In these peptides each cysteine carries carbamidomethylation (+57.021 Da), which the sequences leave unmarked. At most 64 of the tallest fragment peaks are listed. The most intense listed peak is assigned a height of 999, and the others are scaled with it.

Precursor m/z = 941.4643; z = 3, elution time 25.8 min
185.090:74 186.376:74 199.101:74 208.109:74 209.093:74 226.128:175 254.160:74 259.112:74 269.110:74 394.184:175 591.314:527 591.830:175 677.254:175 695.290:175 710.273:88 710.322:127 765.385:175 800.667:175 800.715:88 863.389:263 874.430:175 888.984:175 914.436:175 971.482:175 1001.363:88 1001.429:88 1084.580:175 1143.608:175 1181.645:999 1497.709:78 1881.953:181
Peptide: NKEIENWVDNPSSQPPIATVPEMAR, 0.60
Observed mass: 2821.371 Da
Fragment ions:
y8	874.430
y10	1084.580
y11	1181.645
y11 2+	591.314
b7	914.436

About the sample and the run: Recorded for this sample: organism: Schwanniomyces etchellsii; strain: CECT 11406; material: yeast cells. The proteins were cleaved with trypsin. The measurements were made on TripleTOF 6600+.